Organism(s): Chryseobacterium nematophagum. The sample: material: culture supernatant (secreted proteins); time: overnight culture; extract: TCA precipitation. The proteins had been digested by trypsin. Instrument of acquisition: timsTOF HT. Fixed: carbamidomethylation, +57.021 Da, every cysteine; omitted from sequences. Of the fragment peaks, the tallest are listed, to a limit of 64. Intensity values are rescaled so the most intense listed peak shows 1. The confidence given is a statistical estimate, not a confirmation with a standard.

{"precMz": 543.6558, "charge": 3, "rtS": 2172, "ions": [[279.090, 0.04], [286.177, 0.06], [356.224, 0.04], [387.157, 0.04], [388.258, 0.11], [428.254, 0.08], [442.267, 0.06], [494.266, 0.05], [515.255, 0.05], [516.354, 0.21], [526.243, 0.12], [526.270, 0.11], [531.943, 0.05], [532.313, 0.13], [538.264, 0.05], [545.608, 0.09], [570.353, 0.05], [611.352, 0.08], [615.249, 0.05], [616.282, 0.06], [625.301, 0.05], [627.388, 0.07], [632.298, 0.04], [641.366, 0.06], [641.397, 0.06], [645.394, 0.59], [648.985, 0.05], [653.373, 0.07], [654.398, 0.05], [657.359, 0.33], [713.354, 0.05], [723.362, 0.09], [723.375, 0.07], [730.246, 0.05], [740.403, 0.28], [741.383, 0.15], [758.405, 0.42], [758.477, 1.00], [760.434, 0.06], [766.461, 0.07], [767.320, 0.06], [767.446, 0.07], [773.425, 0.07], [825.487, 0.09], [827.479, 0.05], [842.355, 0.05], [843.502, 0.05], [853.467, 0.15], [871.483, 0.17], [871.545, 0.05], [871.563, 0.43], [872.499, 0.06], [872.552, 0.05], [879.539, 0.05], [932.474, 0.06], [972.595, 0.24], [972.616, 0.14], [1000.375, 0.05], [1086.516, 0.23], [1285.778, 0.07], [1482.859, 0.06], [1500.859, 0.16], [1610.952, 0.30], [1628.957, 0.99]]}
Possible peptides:
- KNTEALTIIEKGLAK | 99%
Modified residues: none | Calculated mass: 1627.9509 Da | Intensity explained: 62% | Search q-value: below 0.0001 | Residues the ladder does not order: N2-T3, E4-L6, G12-A14
Fragment ions: [(758.477, "y7"), (1628.957, "prec"), (645.394, "y6"), (871.563, "y8"), (758.405, "b7"), (657.359, "b6"), (740.403, "b7-H2O"), (516.354, "y5"), (871.483, "b8"), (1500.859, "y14"), (741.383, "b7-NH3"), (972.616, "y9"), (388.258, "y4"), (526.270, "b5-H2O"), (428.254, "int(IEKG)"), (627.388, "y6-H2O"), (1285.778, "y12"), (1482.859, "b14"), (286.177, "int(ALT)"), (641.366, "b12-NH3++"), (570.353, "y11-NH3++")]